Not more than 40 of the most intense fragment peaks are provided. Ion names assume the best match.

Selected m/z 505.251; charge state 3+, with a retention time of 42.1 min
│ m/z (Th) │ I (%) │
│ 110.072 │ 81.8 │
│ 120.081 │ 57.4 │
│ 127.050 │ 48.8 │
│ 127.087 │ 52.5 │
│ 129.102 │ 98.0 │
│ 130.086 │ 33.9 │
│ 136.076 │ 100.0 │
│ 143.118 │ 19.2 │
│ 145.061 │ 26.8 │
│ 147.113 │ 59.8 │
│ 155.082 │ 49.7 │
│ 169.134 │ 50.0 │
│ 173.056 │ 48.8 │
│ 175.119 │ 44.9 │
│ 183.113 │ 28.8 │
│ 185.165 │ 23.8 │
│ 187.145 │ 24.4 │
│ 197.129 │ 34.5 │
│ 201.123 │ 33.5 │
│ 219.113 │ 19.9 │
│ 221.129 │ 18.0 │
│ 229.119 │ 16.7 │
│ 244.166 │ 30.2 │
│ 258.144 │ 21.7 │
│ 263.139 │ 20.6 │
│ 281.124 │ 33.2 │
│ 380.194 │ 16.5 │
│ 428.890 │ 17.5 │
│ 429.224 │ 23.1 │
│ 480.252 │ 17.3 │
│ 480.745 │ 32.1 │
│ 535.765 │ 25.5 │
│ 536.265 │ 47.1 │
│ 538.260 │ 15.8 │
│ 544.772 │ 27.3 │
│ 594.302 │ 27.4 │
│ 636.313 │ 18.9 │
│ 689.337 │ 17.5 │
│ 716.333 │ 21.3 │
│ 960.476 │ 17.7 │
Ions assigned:
- y1+, 147.113
- y5+, 689.337
- y8+, 960.476
- y8++, 480.745
- y9++, 544.772
- y10++, 594.302
- y11+++, 428.890
- b2+, 173.056
- y1-H2O+, 129.102
- y1-NH3+, 130.086
- y2-H2O+, 258.144
- y9-H2O++, 535.765
- y9-NH3++, 536.265
- a2+, 145.061
- immonium H, 110.072
- immonium F, 120.081
- y11+++ iso1, 429.224
Peptide: GDGPVQGTIHFEQ(deam)K (fairly confident)
Modifications: deamidation on Q13
Share of listed intensity explained: 47%
Backbone bonds with an ion: 7 of 13
Observed mass: 1512.731 Da

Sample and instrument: Taxonomy: Mus musculus. The digestion used trypsin. Instrument used: Q Exactive. Fragmentation used: HCD.